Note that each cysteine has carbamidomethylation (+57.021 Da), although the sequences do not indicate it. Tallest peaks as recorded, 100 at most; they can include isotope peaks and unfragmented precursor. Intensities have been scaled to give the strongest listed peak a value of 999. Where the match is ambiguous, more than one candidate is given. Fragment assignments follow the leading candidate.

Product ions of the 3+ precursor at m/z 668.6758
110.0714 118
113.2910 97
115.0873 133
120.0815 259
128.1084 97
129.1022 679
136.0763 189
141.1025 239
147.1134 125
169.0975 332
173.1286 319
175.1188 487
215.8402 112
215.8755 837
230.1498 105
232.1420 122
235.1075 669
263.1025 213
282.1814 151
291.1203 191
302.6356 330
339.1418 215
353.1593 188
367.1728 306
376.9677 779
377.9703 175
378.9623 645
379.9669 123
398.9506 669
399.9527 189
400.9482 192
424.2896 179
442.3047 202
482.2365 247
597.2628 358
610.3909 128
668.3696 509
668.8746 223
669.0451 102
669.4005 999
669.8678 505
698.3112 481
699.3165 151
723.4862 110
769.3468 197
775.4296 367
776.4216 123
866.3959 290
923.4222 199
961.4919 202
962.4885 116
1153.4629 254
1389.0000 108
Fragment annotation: y1 at 175.12; y2 at 232.14; y4 at 482.24; y5 at 597.26; y6 at 698.31; y7 at 769.35; y8 at 866.40; y9 at 923.42; y11 at 1153.46; b4 at 442.30; b6 at 610.39; b7 at 723.49; b4-H2O at 424.29; a2 at 173.13; internal LPA at 282.18; immonium Y at 136.08; y6 M+1 at 699.32
Best hit: VTKLPALQDDGPATDSYGR (almost certain)
Modifications: none | Cleavages seen: 12 of 18 | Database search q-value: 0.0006 | Taxon: Brachypodium distachyon

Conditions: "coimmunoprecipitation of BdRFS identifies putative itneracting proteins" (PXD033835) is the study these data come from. The sample derives from Brachypodium distachyon. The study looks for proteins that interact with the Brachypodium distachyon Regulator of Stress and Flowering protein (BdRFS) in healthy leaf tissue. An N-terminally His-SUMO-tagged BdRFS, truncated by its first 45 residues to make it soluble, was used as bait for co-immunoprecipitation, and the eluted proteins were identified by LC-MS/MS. Sample details: material: leaf; health: healthy; extract: co-immunoprecipitation eluate, in-gel trypsin digest. Digestion of the proteins employed trypsin. Fragmentation by HCD; spectra measured on Q Exactive HF.